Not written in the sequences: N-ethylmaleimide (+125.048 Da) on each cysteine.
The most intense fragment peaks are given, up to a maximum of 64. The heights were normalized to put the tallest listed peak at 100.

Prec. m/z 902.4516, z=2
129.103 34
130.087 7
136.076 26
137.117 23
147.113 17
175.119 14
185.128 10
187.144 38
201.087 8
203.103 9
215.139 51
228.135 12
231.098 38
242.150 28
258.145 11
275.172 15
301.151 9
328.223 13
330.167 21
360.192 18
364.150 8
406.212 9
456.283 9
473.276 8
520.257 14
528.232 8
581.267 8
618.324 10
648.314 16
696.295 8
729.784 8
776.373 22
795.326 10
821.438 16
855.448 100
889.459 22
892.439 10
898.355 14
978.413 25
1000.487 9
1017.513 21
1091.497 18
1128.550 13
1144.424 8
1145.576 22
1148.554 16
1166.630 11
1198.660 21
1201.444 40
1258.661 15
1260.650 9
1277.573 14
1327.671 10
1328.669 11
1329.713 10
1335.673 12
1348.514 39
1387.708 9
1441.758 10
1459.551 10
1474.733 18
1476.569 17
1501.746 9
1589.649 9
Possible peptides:
1) TEVSELQQLQQNMQK [0.99]
Modifications: none | Precursor error: +3.0 ppm | Share of listed intensity explained: 32% | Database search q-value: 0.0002 | Source protein: BRCA1-associated protein (Dmel\CG5555, A0A0B4KHR2) | Residues: 432-446 | Species: Drosophila melanogaster | Precursor neutral mass: 1802.889 Da | Order not shown by the fragments: T1-E2
Matched peaks:
147.113 y1
275.172 y2
406.212 y3
520.257 y4
648.314 y5
776.373 y6
889.459 y7
1017.513 y8
1145.576 y9
1258.661 y10
1387.708 y11
1474.733 y12
231.098 b2
330.167 b3
129.103 y1-H2O
130.087 y1-NH3
258.145 y2-NH3
1000.487 y8-NH3
1128.550 y9-NH3
528.232 b5-H2O
203.103 a2

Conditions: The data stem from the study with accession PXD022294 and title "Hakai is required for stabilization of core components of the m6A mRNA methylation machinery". In terms of species, the sample is from Drosophila melanogaster. Experimental condition: strain: S2R+; material: cells; silac mix: Hakai knockdown (heavy) vs lacZ control knockdown (light), forward. Protein cleavage by trypsin. Instrument and fragmentation method: Q Exactive Plus, HCD.